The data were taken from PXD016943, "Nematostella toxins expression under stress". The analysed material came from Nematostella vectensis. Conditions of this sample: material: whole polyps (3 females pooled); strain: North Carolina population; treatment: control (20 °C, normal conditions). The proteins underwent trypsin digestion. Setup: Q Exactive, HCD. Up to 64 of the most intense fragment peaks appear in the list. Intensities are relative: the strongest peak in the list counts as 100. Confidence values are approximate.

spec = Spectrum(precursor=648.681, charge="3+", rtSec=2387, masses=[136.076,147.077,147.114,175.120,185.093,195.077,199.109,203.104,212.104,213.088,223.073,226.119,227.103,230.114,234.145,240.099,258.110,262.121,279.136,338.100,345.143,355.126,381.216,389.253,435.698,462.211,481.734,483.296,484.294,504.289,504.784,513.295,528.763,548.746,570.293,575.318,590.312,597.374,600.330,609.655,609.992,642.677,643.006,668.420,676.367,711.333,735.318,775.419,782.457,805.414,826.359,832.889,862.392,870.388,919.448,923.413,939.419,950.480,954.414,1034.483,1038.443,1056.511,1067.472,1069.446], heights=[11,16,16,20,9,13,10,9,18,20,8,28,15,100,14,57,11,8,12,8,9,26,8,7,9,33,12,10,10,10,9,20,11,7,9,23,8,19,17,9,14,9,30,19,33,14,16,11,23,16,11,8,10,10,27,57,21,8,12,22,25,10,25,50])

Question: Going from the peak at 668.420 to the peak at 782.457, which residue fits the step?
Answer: The residue matching the gap of 114.037 is asparagine (N), residue mass 114.043.

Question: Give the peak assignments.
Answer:
- 175.12: y1 +R
- 389.25: y3 +TI
- 575.32: y5 +GE
- 676.37: y6 +T
- 805.41: y7 +E
- 919.45: y8 +N
- 1034.48: y9 +D
- 484.29: b4
- 597.37: b5 +L
- 668.42: b6 +A
- 782.46: b7 +N
- 513.30: b9++ +KD
- 504.29: b9-H2O++
- 504.78: b9-NH3++
- 642.68: parent-H2O+++
- 643.01: parent-NH3+++
- 345.14: int. NET

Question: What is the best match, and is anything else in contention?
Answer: {"VREVLANKDNETGETIR": "almost certain, 99%"}

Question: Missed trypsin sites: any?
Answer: 2 left uncut: after R2 and K8.

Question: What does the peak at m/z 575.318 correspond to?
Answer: The identity of the m/z 575.318 peak is y5: the last 5 residues (GETIR), charge 1+.

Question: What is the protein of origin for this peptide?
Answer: Stress-70 protein, mitochondrial (NEMVEDRAFT_v1g86017, A7RLN7), residues 577 to 593.